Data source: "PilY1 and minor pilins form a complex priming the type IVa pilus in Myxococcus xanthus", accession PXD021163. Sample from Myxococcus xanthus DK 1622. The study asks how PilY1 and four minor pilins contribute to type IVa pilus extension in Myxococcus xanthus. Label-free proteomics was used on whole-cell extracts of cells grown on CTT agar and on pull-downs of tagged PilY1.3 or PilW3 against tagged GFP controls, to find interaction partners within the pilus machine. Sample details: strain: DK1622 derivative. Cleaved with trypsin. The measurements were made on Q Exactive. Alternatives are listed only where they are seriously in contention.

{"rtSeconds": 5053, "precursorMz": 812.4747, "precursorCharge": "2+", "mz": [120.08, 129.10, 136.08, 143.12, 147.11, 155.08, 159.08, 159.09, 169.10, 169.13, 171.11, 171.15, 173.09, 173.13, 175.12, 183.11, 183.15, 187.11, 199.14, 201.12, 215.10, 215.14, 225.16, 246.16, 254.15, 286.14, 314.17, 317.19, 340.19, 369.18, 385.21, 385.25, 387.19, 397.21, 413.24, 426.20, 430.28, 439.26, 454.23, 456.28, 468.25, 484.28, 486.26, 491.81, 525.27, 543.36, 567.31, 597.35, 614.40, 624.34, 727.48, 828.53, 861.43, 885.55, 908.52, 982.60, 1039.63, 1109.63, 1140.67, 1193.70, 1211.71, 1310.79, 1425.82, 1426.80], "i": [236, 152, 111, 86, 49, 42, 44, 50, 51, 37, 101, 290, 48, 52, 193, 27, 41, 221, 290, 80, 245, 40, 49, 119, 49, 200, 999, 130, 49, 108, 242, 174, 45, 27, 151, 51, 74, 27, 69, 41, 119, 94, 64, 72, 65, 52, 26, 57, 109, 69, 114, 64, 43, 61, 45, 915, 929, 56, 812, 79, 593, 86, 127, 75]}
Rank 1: VVDVATGPGTLALLAAR
Estimated confidence: very strong, 99%
Other contenders: n/a
Molecular formula: C72H126N20O22; Calculated mass: 1622.9356 Da; Precursor error: -0.4 ppm; Intensity explained: 82%; Backbone bonds with an ion: 15 of 16; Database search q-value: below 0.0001; Protein match: Methyltransferase, UbiE/COQ5 family (MXAN_3033, Q1D7Y1); Residues: 47-63; Precursor neutral mass: 1622.935 Da; Stretches of unproven order: none
Peaks accounted for: int VA-CO at 143.12, int GP at 155.08, int TG at 159.08, int VA at 171.11, a2 at 171.15, int AT at 173.09, y1 at 175.12, int VD-CO at 187.11, b2 at 199.14, int VD at 215.10, int TL at 215.14, y2 at 246.16, int DVA at 286.14, b3 at 314.17, y3 at 317.19, int VDVA at 385.21, a4 at 385.25, int DVAT at 387.19, b4 at 413.24, y4 at 430.28, a5 at 456.28, b5 at 484.28, y10^2 at 491.81, y5 at 543.36, b6-H2O at 567.31, y13-H2O^2 at 597.35, y6 at 614.40, b7-H2O at 624.34, y7 at 727.48, y8 at 828.53, y9 at 885.55, y10 at 982.60, y11 at 1039.63, y12 at 1140.67, y13-H2O at 1193.70, y13 at 1211.71, y14 at 1310.79, y15 at 1425.82